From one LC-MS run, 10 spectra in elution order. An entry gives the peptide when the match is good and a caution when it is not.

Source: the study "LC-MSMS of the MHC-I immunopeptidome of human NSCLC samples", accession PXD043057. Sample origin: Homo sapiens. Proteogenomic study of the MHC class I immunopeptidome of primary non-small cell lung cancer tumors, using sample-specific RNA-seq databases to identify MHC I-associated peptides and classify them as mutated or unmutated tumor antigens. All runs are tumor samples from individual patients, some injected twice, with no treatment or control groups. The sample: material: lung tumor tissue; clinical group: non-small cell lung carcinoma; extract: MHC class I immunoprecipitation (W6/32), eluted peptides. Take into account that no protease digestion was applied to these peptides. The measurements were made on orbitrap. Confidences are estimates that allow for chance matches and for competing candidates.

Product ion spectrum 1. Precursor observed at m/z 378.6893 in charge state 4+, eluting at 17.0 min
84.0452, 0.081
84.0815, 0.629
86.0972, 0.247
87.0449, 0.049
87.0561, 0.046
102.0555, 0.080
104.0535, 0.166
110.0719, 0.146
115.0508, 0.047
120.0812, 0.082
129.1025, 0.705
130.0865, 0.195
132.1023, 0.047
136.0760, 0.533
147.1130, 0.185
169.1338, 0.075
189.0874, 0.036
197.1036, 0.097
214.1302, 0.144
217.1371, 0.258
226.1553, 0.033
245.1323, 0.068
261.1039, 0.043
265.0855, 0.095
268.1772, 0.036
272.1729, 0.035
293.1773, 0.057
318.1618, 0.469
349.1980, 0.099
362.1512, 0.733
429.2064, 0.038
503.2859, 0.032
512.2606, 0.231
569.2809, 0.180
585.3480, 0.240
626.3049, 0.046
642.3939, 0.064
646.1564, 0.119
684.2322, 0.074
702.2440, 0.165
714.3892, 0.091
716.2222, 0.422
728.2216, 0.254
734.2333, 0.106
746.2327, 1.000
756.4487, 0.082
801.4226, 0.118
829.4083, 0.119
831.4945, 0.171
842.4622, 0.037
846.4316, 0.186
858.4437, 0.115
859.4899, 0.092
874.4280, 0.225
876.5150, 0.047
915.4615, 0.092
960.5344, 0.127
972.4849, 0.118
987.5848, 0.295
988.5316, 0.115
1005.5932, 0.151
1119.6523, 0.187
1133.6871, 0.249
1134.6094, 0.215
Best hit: GRYYGGGSEGGRAPK
Confidence: 0.99
Organism: Homo sapiens
Fragment assignments:
m/z 84.0452: imm E-H2O
m/z 84.0815: imm K-NH3
m/z 102.0555: imm E
m/z 129.1025: y1-H2O
m/z 130.0865: y1-NH3
m/z 136.0760: imm Y
m/z 147.1130: y1
m/z 197.1036: b2-NH3
m/z 214.1302: b2
m/z 226.1553: y2-H2O
m/z 293.1773: y6²⁺
m/z 349.1980: a3
m/z 585.3480: y6
m/z 714.3892: y7
m/z 801.4226: y8
m/z 858.4437: y9
m/z 915.4615: y10
m/z 972.4849: y11

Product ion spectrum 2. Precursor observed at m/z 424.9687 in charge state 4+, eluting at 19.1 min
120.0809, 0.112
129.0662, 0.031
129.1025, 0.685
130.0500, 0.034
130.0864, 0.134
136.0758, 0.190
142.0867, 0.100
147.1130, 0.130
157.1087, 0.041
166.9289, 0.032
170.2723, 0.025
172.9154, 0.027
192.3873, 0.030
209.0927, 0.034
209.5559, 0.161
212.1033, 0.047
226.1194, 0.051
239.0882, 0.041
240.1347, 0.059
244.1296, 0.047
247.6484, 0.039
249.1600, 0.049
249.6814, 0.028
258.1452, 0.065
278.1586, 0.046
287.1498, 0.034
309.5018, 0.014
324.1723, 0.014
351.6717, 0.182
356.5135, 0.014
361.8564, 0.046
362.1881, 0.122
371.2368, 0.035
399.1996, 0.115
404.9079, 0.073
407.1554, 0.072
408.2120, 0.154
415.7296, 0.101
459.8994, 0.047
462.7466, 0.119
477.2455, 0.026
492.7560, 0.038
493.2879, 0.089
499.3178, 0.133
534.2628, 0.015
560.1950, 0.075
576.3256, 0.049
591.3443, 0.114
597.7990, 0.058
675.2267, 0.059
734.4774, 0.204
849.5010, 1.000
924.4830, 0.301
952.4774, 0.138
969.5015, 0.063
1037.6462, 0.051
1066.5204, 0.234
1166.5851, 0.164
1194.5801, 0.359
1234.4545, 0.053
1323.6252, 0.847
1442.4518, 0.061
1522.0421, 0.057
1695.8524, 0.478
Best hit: RRMEELHNQEVQK
Confidence: 0.98
Organism: Homo sapiens
Fragment assignments:
m/z 129.1025: y1-H2O
m/z 130.0864: y1-NH3
m/z 147.1130: y1
m/z 157.1087: b2²⁺
m/z 258.1452: y2-NH3
m/z 287.1498: b4²⁺
m/z 351.6717: b5²⁺
m/z 408.2120: b6²⁺
m/z 597.7990: b9²⁺
m/z 924.4830: a7
m/z 952.4774: b7
m/z 1066.5204: b8
m/z 1166.5851: a9
m/z 1194.5801: b9
m/z 1323.6252: b10

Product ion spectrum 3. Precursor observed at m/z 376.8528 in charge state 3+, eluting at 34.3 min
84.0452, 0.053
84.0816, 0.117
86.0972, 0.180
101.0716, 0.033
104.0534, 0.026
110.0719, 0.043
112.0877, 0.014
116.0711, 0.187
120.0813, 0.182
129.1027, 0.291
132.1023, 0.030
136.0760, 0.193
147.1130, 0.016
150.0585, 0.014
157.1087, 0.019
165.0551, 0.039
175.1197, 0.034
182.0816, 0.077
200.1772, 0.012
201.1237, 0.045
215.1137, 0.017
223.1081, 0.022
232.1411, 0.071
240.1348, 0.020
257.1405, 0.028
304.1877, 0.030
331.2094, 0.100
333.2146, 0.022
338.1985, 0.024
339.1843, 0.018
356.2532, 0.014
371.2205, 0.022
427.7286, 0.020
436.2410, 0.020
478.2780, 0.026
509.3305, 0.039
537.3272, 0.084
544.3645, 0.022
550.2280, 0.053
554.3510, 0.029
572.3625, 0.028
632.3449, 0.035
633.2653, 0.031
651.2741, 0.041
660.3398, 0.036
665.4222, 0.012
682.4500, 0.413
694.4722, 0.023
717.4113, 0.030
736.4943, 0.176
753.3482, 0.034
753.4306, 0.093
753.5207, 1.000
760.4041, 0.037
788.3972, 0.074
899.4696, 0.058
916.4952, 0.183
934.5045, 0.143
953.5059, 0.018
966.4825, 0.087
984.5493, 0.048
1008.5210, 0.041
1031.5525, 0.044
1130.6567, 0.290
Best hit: YRDDTFVGR
Confidence: 0.90
Organism: Homo sapiens
Fragment assignments:
m/z 112.0877: imm R-NH3
m/z 120.0813: imm F
m/z 136.0760: imm Y
m/z 157.1087: y1-H2O
m/z 175.1197: y1
m/z 215.1137: y2-NH3
m/z 232.1411: y2
m/z 331.2094: y3
m/z 478.2780: y4
m/z 550.2280: b4
m/z 633.2653: b5-H2O
m/z 651.2741: b5

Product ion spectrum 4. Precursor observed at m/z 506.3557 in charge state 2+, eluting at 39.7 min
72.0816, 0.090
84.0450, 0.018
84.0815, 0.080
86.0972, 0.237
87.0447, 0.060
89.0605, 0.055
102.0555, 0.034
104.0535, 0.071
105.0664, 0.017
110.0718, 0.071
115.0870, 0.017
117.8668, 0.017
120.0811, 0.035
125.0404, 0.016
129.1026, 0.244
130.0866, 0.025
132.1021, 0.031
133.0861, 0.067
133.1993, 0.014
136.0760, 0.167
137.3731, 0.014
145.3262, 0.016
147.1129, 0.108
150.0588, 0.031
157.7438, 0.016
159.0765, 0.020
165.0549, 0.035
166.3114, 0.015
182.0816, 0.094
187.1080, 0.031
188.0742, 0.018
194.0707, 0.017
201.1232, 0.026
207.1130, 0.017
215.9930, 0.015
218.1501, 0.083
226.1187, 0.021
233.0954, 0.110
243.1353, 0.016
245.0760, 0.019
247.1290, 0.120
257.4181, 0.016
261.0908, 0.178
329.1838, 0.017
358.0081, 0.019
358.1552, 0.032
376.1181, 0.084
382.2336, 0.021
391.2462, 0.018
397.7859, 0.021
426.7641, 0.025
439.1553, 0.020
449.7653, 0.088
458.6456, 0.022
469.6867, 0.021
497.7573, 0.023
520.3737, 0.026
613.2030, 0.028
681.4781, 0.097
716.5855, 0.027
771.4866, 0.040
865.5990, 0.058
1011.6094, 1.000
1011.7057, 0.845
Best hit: VALRKLLAK
Confidence: 0.40
Could also be: KRALVILAK (prob. 0.20)
Different peptides fit this precursor.
Fragment assignments (best match):
m/z 72.0816: imm V
m/z 84.0815: imm K-NH3
m/z 86.0972: imm L/I
m/z 129.1026: y1-H2O
m/z 130.0866: y1-NH3
m/z 147.1129: y1
m/z 201.1232: y2-NH3
m/z 218.1501: y2
m/z 397.7859: b7²⁺
m/z 681.4781: b6
m/z 865.5990: b8
m/z 1011.7057: precursor

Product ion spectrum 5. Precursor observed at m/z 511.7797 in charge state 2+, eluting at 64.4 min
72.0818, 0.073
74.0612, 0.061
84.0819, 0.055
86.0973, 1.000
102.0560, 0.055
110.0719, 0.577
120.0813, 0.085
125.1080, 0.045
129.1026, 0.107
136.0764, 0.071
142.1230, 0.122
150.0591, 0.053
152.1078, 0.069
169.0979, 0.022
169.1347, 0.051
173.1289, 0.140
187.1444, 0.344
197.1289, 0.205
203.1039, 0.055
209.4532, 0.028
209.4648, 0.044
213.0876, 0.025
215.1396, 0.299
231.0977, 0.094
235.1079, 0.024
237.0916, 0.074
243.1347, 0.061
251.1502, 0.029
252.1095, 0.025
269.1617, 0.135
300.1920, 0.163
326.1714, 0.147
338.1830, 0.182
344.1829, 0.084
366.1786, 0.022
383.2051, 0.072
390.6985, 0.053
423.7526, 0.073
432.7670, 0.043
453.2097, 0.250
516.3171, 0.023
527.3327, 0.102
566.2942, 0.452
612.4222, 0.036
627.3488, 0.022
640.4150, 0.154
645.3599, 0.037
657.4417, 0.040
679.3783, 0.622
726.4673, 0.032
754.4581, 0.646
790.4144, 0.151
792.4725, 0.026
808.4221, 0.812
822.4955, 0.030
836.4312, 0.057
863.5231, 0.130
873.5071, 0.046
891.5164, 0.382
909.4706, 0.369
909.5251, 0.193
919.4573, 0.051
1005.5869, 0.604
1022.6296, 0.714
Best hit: LTELIDRY
Confidence: 0.75
Could also be: LTEILDRY (prob. 0.20)
Mass alone cannot separate the I and L versions.
Fragment assignments (best match):
m/z 74.0612: imm T
m/z 86.0973: imm L/I
m/z 102.0560: imm E
m/z 136.0764: imm Y
m/z 187.1444: a2
m/z 197.1289: b2-H2O
m/z 203.1039: internal TE-CO
m/z 213.0876: internal TE-H2O
m/z 215.1396: b2
m/z 231.0977: internal TE
m/z 243.1347: internal EL
m/z 326.1714: b3-H2O
m/z 338.1830: y2
m/z 344.1829: b3
m/z 453.2097: y3
m/z 566.2942: y4
m/z 679.3783: y5
m/z 790.4144: y6-H2O
m/z 808.4221: y6
m/z 909.4706: y7
Looks chimeric with: GRSLIINHL, 2+, precursor 511.81. Ions: y2 269.1617, y3 383.2051, b5 527.3327, b6 640.4150, b7 754.4581, b8 891.5164

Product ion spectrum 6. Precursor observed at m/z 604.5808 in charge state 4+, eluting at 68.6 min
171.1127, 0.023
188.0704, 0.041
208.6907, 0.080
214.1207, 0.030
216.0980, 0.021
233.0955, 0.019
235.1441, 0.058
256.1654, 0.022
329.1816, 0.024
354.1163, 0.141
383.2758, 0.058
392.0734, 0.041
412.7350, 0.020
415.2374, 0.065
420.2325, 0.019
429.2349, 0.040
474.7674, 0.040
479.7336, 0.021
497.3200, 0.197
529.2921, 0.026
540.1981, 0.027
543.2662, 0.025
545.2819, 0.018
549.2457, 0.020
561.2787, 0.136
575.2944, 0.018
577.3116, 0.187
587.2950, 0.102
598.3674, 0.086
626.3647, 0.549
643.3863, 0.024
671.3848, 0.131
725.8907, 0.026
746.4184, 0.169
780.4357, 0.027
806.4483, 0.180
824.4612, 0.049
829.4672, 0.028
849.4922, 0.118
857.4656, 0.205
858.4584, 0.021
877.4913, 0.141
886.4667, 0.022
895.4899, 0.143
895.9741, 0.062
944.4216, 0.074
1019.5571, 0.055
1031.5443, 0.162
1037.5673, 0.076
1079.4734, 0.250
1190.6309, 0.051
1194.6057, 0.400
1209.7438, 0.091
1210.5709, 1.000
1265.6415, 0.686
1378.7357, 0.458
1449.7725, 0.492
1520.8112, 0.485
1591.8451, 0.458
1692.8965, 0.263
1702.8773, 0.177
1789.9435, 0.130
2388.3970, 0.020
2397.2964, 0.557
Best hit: RIINEPTAAAIAYGLDKREGEK
Confidence: 0.99
Organism: Homo sapiens
Fragment assignments:
m/z 171.1127: internal GL
m/z 214.1207: internal AAA
m/z 256.1654: internal AAI
m/z 383.2758: b3
m/z 412.7350: b7²⁺
m/z 474.7674: b9-H2O²⁺
m/z 497.3200: b4
m/z 598.3674: a5
m/z 626.3647: b5
m/z 746.4184: y6
m/z 806.4483: b7-H2O
m/z 824.4612: b7
m/z 877.4913: b8-H2O
m/z 886.4667: y17-H2O²⁺
m/z 895.4899: b8
m/z 1019.5571: b10-H2O
m/z 1031.5443: y9
m/z 1037.5673: b10
m/z 1194.6057: y10
m/z 1265.6415: y11
m/z 1378.7357: y12
m/z 1449.7725: y13
m/z 1520.8112: y14
m/z 1591.8451: y15
m/z 1692.8965: y16
m/z 1789.9435: y17

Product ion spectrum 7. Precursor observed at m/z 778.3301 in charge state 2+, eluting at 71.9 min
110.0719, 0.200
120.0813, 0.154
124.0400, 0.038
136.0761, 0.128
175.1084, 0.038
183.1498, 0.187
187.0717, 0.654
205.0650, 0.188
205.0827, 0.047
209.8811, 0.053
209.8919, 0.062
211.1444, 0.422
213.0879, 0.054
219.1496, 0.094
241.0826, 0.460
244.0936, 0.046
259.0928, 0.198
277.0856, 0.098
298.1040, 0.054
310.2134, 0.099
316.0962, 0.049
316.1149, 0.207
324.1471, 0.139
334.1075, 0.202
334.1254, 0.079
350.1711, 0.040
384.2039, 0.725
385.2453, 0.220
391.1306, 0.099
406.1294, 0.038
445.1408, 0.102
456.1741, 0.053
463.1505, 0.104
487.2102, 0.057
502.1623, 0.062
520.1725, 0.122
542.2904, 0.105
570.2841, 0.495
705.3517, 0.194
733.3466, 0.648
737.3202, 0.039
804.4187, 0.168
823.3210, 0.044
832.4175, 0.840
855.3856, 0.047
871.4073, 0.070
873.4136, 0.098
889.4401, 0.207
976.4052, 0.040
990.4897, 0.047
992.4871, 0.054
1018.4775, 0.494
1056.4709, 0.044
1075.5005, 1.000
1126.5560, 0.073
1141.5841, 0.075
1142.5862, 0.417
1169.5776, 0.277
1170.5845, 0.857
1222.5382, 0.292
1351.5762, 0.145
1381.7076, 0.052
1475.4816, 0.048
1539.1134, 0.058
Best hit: FVHWYVGEGM(+15.99)EEG
Confidence: 0.99
Fragment assignments:
m/z 110.0719: imm H
m/z 120.0813: imm F
m/z 136.0761: imm Y
m/z 187.0717: y2-H2O
m/z 205.0650: internal GM(+15.99)
m/z 205.0827: y2
m/z 219.1496: a2
m/z 241.0826: internal EE-H2O
m/z 244.0936: internal GEG
m/z 259.0928: internal EE
m/z 277.0856: internal M(+15.99)E
m/z 316.0962: internal EGM(+15.99)-H2O
m/z 316.1149: y3-H2O
m/z 324.1471: internal HW
m/z 334.1075: internal EGM(+15.99)
m/z 334.1254: y3
m/z 384.2039: b3
m/z 391.1306: internal GEGM(+15.99)
m/z 406.1294: internal M(+15.99)EE
m/z 463.1505: y4-H2O
m/z 487.2102: internal HWY
m/z 520.1725: y5-H2O
m/z 542.2904: a4
m/z 570.2841: b4
m/z 705.3517: a5
m/z 733.3466: b5
m/z 804.4187: a6
m/z 823.3210: y8
m/z 832.4175: b6
m/z 889.4401: b7
m/z 990.4897: a8
m/z 1018.4775: b8
m/z 1075.5005: b9
m/z 1222.5382: b10
m/z 1351.5762: b11

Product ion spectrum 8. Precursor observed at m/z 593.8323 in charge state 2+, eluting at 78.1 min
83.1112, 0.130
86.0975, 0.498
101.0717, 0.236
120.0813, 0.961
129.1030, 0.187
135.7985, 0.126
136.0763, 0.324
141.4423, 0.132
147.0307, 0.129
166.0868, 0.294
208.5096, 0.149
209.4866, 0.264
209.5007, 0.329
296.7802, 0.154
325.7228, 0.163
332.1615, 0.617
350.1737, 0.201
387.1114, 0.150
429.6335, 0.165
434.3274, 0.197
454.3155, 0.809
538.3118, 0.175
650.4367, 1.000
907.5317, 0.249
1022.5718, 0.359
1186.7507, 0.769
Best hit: ARLLPVQENF
Confidence: 0.90
Organism: Homo sapiens
Fragment assignments:
m/z 86.0975: imm L/I
m/z 101.0717: imm Q
m/z 120.0813: imm F
m/z 166.0868: y1
m/z 325.7228: b6²⁺
m/z 454.3155: b4
m/z 650.4367: b6
m/z 907.5317: b8

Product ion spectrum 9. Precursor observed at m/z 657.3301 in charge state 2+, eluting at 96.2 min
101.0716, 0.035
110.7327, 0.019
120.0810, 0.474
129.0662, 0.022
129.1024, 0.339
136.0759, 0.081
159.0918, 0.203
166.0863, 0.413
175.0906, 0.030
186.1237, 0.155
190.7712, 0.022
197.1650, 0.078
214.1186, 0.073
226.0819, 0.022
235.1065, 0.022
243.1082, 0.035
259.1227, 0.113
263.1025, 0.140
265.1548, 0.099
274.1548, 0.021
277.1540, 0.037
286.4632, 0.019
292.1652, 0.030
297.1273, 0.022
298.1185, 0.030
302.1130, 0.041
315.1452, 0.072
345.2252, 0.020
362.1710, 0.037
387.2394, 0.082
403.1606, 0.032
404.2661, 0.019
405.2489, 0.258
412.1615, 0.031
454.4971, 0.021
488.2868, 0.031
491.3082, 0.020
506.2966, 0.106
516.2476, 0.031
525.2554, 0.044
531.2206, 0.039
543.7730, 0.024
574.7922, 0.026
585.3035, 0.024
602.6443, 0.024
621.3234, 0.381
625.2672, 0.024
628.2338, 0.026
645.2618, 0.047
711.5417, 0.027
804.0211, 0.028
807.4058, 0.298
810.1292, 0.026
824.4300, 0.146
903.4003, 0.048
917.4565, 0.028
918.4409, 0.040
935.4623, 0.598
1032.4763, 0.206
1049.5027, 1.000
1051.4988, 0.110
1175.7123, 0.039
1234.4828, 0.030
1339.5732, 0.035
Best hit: KYITDWQNVF
Confidence: 0.99
Organism: Homo sapiens
Fragment assignments:
m/z 101.0716: imm Q
m/z 120.0810: imm F
m/z 136.0759: imm Y
m/z 159.0918: imm W
m/z 166.0863: y1
m/z 186.1237: internal NV-CO
m/z 214.1186: internal NV
m/z 243.1082: internal QN
m/z 265.1548: y2
m/z 274.1548: b2-H2O
m/z 277.1540: internal YI
m/z 292.1652: b2
m/z 302.1130: internal DW
m/z 315.1452: internal WQ
m/z 362.1710: y3-NH3
m/z 387.2394: b3-H2O
m/z 403.1606: internal TDW
m/z 405.2489: b3
m/z 488.2868: b4-H2O
m/z 506.2966: b4
m/z 516.2476: b8-H2O²⁺
m/z 525.2554: b8²⁺
m/z 531.2206: internal TDWQ
m/z 574.7922: b9²⁺
m/z 621.3234: b5
m/z 807.4058: b6
m/z 917.4565: b7-H2O
m/z 918.4409: b7-NH3
m/z 935.4623: b7
m/z 1032.4763: b8-NH3
m/z 1049.5027: b8

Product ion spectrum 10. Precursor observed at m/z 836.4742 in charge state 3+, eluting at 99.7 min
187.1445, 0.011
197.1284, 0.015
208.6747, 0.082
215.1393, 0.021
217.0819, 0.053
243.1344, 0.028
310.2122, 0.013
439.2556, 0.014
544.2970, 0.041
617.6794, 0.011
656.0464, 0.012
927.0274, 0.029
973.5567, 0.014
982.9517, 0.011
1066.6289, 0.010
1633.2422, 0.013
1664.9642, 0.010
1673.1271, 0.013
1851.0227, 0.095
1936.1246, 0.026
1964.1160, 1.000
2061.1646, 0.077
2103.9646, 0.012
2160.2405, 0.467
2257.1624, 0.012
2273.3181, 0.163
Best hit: TLSEKAKPALEDLRQGLLPVLES
Confidence: 0.90
Organism: Homo sapiens
Fragment assignments:
m/z 187.1445: a2
m/z 197.1284: b2-H2O
m/z 215.1393: b2
m/z 217.0819: y2-H2O
m/z 243.1344: internal LE
m/z 310.2122: internal LPV
m/z 439.2556: internal PVLE
m/z 544.2970: y5
m/z 973.5567: b18-H2O²⁺
m/z 1851.0227: b17
m/z 1936.1246: a18
m/z 1964.1160: b18
m/z 2061.1646: b19
m/z 2160.2405: b20
m/z 2273.3181: b21